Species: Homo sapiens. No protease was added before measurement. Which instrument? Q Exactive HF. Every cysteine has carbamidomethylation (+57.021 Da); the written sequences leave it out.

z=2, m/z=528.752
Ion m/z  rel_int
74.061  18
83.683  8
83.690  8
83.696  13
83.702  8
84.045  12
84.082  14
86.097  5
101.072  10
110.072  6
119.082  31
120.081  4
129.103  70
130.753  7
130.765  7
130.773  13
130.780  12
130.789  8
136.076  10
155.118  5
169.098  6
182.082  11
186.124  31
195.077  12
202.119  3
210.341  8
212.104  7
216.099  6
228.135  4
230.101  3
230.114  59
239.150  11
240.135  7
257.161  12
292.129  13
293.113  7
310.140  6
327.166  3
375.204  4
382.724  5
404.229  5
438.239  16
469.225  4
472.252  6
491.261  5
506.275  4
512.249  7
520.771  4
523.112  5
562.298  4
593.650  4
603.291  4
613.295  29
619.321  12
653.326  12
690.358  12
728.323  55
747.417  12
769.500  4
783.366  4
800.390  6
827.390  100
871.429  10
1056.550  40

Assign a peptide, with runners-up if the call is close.
TQVDTSRSY
Est. probability: 0.99
Alternative assignments: none found

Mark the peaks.
| m/z | ion |
|---|---|
| 74.061 | a1 |
| 84.045 | immonium Q-NH3 |
| 101.072 | immonium Q |
| 136.076 | immonium Y |
| 182.082 | y1 |
| 202.119 | a2 |
| 212.104 | b2-H2O |
| 230.114 | b2 |
| 469.225 | y8-H2O^2+ |
| 512.249 | y4 |
| 613.295 | y5 |
| 728.323 | y6 |
| 827.390 | y7 |
Likely also present: GKAFSQKQY [z=2] - b2 186.124, b3 257.161, y2 310.140, b4 404.229, y3 438.239, b5 491.261, b6 619.321, y5 653.326, b7 747.417, y6 800.390, y7 871.429